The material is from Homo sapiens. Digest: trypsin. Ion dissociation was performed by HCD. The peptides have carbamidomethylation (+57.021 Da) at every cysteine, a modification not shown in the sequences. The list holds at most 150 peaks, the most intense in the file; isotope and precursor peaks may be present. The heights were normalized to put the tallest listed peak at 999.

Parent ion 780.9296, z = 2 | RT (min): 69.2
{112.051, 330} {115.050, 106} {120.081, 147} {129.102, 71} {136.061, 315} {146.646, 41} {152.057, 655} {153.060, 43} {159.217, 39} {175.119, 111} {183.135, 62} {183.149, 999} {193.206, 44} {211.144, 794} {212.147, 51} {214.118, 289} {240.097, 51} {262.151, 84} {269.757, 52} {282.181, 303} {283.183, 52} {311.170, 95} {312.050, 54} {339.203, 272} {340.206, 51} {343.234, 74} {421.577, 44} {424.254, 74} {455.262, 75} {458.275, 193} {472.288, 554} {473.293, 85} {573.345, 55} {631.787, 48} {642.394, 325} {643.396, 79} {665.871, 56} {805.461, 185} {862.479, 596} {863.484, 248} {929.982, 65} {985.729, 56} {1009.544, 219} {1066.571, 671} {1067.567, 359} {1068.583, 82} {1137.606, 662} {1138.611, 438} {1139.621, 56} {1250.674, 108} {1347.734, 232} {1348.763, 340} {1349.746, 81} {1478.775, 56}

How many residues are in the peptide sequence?
Peptide length = 15 residues.

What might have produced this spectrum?
(+43.01)-AVPLAGFGYGLPISR
Certainty: secure

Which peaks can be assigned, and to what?
115.050 (b1); 120.081 (imm F); 175.119 (y1); 183.149 (int(PL-CO)); 211.144 (int(PL)); 212.147 (int(PL) iso1); 214.118 (b2); 262.151 (y2); 282.181 (int(PLA)); 283.183 (int(PLA) iso1); 311.170 (b3); 339.203 (int(PLAG)); 340.206 (int(PLAG) iso1); 424.254 (b4); 455.262 (y4-NH3); 472.288 (y4); 473.293 (y4 iso1); 642.394 (y6); 643.396 (y6 iso1); 805.461 (y7); 862.479 (y8); 863.484 (y8 iso1); 1009.544 (y9); 1066.571 (y10); 1067.567 (y10 iso1); 1137.606 (y11); 1138.611 (y11 iso1); 1139.621 (y11 iso2); 1250.674 (y12); 1347.734 (y13)

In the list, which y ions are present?
y1, y2, y4, y6, y7, y8, y9, y10, y11, y12 and y13.

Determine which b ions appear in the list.
b1, b2, b3 and b4.

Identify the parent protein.
[Pyruvate dehydrogenase (acetyl-transferring)] kinase isozyme 1, mitochondrial (PDK1, Q15118), residues 349 to 363.